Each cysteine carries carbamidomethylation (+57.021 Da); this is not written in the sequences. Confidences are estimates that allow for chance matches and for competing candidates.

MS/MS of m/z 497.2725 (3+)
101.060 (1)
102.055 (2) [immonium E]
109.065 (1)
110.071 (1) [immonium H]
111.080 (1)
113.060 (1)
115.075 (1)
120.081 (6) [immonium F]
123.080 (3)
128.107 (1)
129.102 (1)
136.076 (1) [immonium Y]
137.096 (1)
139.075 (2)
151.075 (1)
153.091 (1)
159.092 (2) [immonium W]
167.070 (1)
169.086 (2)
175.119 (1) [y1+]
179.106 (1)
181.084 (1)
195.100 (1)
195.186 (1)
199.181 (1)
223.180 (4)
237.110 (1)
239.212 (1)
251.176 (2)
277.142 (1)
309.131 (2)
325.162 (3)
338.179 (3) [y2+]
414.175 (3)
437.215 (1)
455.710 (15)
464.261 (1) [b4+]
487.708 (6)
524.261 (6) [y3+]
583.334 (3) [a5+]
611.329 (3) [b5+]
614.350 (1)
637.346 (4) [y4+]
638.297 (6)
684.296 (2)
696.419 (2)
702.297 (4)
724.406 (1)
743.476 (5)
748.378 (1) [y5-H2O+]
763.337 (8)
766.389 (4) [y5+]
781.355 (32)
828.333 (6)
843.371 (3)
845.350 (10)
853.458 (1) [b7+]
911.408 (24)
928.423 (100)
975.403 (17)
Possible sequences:
1) VVHQFLELWYR	90%
Modifications: none
Precursor mass error: +5.3 ppm
Share of listed intensity explained: 12%
Cleavages seen: 7 of 10
Order not fixed by the main ion series: V1-Q4

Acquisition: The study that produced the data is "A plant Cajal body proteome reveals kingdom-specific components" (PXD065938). The specimen is from Nicotiana benthamiana. Conditions of this sample: material: leaf nuclear fractions and isolated Cajal bodies; extract: fluorescence-activated sorted nuclei and particles, crosslink reversed; method: label-free, Orbitrap Exploris 480, top20 HCD; pooled peak list. Enzyme used for proteolysis: trypsin. Where isotope peaks gave a fragment's charge, it was converted to its singly charged m/z.